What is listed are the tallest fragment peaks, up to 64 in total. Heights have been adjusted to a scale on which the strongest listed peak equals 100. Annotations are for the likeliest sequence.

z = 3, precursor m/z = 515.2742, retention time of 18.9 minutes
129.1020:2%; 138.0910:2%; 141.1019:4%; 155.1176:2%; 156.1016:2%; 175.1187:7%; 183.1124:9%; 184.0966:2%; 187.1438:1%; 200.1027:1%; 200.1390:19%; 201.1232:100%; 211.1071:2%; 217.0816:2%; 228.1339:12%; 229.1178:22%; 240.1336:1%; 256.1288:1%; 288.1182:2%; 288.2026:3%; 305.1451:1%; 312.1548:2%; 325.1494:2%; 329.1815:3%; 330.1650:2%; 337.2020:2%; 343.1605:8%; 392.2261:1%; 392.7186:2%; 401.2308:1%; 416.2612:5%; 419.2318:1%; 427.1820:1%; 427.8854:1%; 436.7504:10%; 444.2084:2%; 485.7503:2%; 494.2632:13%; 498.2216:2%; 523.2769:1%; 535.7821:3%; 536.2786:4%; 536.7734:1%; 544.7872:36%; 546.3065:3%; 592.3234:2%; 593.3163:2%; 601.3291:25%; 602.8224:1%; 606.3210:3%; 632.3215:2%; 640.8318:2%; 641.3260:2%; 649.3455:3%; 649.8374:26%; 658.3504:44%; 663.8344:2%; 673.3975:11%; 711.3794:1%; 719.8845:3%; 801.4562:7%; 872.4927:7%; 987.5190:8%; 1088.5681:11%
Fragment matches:
ion	m/z
y1 +R	175.1187
y2 +I	288.2026
y3 +Q	416.2612
y5 +KQ[Deamidated]	673.3975
y5 2+	337.2020
y6 +Q	801.4562
y6 2+	401.2308
y7 +A	872.4927
y7 2+	436.7504
y8 +D	987.5190
y8 2+	494.2632
y9 +T	1088.5681
y9 2+	544.7872
y10 2+ +L	601.3291
y11 2+ +N	658.3504
b2 +DL	229.1178
b3 +N	343.1605
y6-NH3 2+	392.7186
y8-NH3 2+	485.7503
y9-H2O 2+	535.7821
y9-NH3 2+	536.2786
y10-H2O 2+	592.3234
y11-H2O 2+	649.3455
y11-NH3 2+	649.8374
b2-H2O	211.1071
b3-H2O	325.1494
a2	201.1232
internal-AQ	200.1027
internal-LN-CO	200.1390
internal-TD	217.0816
internal-LN	228.1339
internal-TDA	288.1182
internal-LTD-H2O	312.1548
internal-NLT	329.1815
internal-LTD	330.1650
internal-NLTD	444.2084
Peptide call: DLNLTDAQKQ[Deamidated]QIR
Est. probability: 95%
Modifications: deamidation on Q10 | Formula: C64H110N20O24 | Monoisotopic mass: 1542.8002 Da | Intensity explained: 87% | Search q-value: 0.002 | From protein: Periplasmic chaperone Spy (spy, Q8XDZ4) | Taxon: Escherichia coli | Precursor neutral mass: 1542.801 Da | Order not shown by the fragments: D1-L2, K9-Q10

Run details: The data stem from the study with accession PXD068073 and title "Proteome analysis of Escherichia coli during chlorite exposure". Source species: Escherichia coli. Digest: trypsin. Analysis was carried out on Orbitrap Astral.